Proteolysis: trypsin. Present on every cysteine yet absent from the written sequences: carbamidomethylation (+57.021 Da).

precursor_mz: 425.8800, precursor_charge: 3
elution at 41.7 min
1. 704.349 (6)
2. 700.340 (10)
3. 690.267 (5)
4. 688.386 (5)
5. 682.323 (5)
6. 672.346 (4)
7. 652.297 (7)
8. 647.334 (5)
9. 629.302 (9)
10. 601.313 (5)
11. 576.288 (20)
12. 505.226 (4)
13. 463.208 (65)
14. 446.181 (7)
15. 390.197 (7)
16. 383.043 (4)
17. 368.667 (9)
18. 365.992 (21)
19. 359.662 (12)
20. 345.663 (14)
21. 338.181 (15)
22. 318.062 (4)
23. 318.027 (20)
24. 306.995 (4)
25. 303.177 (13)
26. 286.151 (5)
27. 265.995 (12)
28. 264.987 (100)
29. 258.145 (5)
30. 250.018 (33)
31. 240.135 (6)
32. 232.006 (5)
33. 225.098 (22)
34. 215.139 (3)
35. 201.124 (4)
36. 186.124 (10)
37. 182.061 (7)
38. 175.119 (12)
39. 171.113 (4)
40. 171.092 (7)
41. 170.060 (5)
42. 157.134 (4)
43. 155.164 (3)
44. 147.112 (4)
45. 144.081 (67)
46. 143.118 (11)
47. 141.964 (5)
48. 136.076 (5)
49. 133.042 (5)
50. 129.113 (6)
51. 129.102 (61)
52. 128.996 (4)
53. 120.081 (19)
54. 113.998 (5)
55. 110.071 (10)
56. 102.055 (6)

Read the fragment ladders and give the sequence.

Precursor m/z 425.8800, charge 3+, neutral mass 1274.618 Da.

y series | from C-terminus | start H2O + H+ (19.018):
y1 175.119: +156.101 = R
y2 303.177: +128.058 = Q
y3 463.208: +160.031 = C(+57.02)
y4 576.288: +113.080 = L/I
y5 647.334: +71.046 = A
y6 704.349: +57.015 = G
What remains between the final y ion and the whole peptide (MH+)? 571.28 = an unread stretch

Reading from the N-terminal end, the b series starts at a proton (1.007):
b2 225.098: +224.091 = a gap (could be H + S, in either order)
b3 338.181: +113.083 = L/I
b(n) 629.302: +291.121 = a gap (could be Q + Y, in either order)
b(n) 700.340: +71.038 = A

Across the two ladders, b 338.181 to the complement of y 704.349: 234.10 = a gap (could be A + Y, or F + S, or H + P, in either order)

What the steps support is (224.091 Da)L(234.10 Da)GALCQR; they leave the rest open. Mass does not tell L from I, so L stands for either.

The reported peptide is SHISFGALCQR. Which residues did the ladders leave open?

Gap 224.091 -> SH (224.091)
Gap 234.10 -> SF (234.100)
Whole peptide: calculated 1274.619 Da, measured 1274.618.

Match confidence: 99%
What each peak is:
175.12 → y1 +R
303.18 → y2 +Q
463.21 → y3 +C
576.29 → y4 +L
647.33 → y5 +A
704.35 → y6 +G
225.10 → b2 +SH
338.18 → b3 +I
629.30 → b6 +SFG
700.34 → b7 +A
286.15 → y2-NH3
446.18 → y3-NH3
682.32 → b7-H2O
601.31 → a6
672.35 → a7
110.07 → immonium H
120.08 → immonium F
129.11 → immonium R
133.04 → immonium C(cam)